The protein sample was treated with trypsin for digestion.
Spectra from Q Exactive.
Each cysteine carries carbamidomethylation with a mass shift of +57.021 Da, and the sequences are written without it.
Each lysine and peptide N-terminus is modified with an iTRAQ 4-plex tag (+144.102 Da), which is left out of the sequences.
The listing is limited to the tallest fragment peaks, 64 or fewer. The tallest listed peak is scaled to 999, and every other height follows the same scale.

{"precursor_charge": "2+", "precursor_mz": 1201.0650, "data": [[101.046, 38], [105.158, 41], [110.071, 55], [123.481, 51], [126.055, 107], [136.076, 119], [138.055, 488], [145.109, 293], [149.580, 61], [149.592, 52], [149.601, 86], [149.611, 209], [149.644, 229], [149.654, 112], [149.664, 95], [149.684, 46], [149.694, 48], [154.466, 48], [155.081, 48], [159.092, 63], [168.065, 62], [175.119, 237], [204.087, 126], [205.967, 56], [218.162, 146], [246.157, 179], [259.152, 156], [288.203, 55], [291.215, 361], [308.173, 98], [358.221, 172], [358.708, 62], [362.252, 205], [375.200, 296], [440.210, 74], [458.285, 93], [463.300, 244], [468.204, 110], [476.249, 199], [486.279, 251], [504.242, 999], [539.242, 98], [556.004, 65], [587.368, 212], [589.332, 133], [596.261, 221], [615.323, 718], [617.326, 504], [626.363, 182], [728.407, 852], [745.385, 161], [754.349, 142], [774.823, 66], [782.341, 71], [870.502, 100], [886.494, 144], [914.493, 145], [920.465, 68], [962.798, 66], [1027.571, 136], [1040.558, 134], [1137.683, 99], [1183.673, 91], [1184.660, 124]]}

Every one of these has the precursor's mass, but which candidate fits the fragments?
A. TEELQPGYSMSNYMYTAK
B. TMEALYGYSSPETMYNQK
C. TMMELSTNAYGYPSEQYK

Option: A; peptide: TEELQPGYSMSNYMYTAK. b and y ions with a match: 10 for A, 2 for B and 2 for C.

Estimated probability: 0.99
Assignments:
- Imm-Y, 136.076
- intact tag, 145.109
- a1, 218.162
- b1, 246.157
- y1, 291.215
- y2, 362.252
- b2, 375.200
- y3, 463.300
- a3, 476.249
- b3, 504.242
- a4, 589.332
- b4, 617.326
- y4, 626.363
- b5, 745.385
- y6, 920.465